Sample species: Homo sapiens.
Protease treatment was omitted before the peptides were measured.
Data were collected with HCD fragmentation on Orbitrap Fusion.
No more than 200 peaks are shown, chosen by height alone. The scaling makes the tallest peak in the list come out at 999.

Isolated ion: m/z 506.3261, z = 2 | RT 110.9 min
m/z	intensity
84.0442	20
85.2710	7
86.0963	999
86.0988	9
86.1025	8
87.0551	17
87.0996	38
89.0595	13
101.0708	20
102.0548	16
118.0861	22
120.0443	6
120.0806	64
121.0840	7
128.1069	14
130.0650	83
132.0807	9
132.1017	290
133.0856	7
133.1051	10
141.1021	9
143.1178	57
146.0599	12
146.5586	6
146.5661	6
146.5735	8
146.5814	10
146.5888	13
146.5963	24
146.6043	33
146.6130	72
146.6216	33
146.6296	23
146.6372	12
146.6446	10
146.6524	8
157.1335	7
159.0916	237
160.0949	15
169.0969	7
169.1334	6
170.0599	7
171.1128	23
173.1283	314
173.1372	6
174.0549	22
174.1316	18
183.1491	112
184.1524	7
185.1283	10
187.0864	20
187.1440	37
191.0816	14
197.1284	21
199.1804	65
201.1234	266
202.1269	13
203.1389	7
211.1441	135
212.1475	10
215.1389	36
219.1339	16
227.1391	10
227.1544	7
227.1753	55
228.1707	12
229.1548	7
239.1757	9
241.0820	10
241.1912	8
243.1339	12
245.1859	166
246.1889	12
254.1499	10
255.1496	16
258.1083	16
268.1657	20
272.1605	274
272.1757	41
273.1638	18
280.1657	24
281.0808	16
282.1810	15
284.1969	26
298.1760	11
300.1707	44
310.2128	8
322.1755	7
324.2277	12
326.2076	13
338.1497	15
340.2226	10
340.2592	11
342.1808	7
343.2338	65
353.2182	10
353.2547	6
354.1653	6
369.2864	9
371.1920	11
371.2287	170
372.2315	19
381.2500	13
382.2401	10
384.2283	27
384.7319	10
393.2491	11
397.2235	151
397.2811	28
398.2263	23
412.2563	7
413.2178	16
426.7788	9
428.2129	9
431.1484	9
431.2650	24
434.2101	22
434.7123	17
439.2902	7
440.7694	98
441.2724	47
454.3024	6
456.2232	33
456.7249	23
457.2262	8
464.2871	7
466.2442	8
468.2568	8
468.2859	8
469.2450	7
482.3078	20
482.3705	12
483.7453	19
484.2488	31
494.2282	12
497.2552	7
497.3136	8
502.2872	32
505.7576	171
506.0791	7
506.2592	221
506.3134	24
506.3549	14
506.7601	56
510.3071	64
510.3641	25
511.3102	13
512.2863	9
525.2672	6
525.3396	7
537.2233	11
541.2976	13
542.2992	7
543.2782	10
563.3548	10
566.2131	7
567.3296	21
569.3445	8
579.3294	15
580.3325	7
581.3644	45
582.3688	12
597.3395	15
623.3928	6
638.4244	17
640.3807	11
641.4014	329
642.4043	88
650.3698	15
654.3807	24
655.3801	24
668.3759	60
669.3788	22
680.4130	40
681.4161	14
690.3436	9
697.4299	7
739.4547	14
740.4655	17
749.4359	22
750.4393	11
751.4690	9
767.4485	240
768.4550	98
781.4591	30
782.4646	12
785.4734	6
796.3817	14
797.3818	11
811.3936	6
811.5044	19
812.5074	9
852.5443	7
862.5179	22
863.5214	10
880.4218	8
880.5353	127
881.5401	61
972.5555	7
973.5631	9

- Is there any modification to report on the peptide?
  No modifications to list.

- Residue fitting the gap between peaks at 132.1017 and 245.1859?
  The step is 113.0842; leucine or isoleucine (L/I) has residue mass 113.0841 and matches it.

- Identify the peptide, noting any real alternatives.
  ILLGIQELL, probability 0.90

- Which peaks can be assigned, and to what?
  86.0963 (immonium L/I) | 132.1017 (y1) | 245.1859 (y2) | 199.1804 (a2) | 227.1753 (b2) | 502.2872 (y4) | 397.2811 (b4) | 284.1969 (LLG internal) | 510.3641 (b5) | 654.3807 (y6-H2O) | 84.0442 (immonium E-H2O) | 101.0708 (immonium Q) | 638.4244 (b6) | 102.0548 (immonium E) | 246.1889 (y2 isotope) | 482.3705 (a5) | 371.1920 (IQE internal) | 340.2592 (b3) | 133.1051 (y1 isotope) | 428.2129 (GIQE internal) | 369.2864 (a4) | 412.2563 (LGIQ internal) | 785.4734 (y7)